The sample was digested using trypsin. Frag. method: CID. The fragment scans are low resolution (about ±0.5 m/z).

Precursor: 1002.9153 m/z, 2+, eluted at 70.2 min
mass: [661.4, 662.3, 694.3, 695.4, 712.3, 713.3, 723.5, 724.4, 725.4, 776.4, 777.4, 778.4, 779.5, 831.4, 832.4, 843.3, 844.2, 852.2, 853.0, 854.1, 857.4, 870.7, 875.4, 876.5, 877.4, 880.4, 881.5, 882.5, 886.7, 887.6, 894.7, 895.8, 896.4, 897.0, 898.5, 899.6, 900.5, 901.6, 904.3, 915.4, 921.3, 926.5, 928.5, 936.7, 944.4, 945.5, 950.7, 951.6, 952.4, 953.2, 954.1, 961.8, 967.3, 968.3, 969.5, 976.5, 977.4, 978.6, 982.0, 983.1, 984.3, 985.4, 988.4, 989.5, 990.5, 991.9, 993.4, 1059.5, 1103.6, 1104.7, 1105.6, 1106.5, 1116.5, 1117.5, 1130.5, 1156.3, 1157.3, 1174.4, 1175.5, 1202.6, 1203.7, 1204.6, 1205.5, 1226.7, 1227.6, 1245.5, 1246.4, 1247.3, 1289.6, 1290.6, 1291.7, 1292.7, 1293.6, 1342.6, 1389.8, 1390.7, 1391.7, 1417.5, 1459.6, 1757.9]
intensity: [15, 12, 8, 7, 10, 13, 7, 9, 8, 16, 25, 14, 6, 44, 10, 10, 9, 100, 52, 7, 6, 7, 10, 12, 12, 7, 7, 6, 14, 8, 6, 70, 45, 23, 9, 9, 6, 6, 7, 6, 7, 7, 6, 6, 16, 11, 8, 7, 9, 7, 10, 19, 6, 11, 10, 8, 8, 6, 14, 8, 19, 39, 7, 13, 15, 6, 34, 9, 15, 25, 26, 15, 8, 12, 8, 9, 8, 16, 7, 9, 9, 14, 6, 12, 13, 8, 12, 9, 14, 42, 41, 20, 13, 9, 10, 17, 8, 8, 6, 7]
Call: DWNGDGDDADLPLMDEAR (0.90)
Chemical formula: C82H121N23O34S
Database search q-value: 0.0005
Residues the ladder does not order: D1-W2, N3-D5, G6-D7, P12-R18
Marked peaks: y7 at 831.4, y7 M+1 at 832.4, y16 2+ at 852.2, b8-H2O at 857.4, b8 at 875.4, y8-H2O at 926.5, b9-H2O at 928.5, y8 at 944.4, y8 M+1 at 945.5, y9 at 1059.5, y10 at 1130.5, b11-H2O at 1156.3, b11 at 1174.4, b11 M+1 at 1175.5, y11 at 1245.5, y13 at 1417.5